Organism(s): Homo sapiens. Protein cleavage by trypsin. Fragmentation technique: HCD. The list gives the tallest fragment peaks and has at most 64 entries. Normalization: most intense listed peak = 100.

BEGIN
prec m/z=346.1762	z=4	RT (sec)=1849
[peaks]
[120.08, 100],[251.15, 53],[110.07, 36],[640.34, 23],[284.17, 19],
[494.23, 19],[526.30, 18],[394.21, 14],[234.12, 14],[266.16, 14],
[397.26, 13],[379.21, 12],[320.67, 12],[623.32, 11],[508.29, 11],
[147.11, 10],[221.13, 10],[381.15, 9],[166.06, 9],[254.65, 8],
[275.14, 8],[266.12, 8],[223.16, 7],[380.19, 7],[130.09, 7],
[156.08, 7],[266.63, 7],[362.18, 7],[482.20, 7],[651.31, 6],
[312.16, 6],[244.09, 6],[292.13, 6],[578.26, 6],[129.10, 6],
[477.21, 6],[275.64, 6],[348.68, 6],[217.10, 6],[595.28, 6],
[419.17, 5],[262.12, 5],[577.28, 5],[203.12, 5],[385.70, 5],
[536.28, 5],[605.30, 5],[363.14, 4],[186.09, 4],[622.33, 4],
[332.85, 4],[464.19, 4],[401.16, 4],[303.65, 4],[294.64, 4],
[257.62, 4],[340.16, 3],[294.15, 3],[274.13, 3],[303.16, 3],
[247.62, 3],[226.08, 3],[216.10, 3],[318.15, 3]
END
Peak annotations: y1 +K at 147.11; y2 +H at 284.17; y3 +L at 397.26; y4 +Q[+0.9840] at 526.30; y5 +N at 640.34; y5^2+ at 320.67; y6^2+ +F at 394.21; b2 +LH at 251.15; b3 +Q at 379.21; b4 +D at 494.23; b4^2+ at 247.62; b5 +T at 595.28; y1-H2O at 129.10; y1-NH3 at 130.09; y2-H2O at 266.16; y4-H2O at 508.29; y5-NH3 at 623.32; y5-NH3^2+ at 312.16; y6-NH3^2+ at 385.70; b3-NH3 at 362.18; b4-NH3 at 477.21; b5-H2O at 577.28; b5-NH3 at 578.26; a2 at 223.16; internal QD-CO at 216.10; internal FN-CO at 234.12; internal QD at 244.09; internal FN at 262.12; internal HQ at 266.12; internal Q[+0.9840]LH at 380.19; internal HQD at 381.15; internal HQDT at 482.20; imm(H) at 110.07; imm(F) at 120.08
Best match: LHQDTFNQ[+0.9840]LHK
Est. probability: 0.95
Modified residues: deamidation on Q8; Molecular formula: C61H92N18O19; Precursor mass error: -2.1 ppm; Bond coverage: 9 of 10; Protein: Beta-galactosidase-1-like protein 3 (GLB1L3, Q8NCI6); Residues: 280-290; Neutral mass: 1380.676 Da; Residues whose order the peaks leave open: L1-H2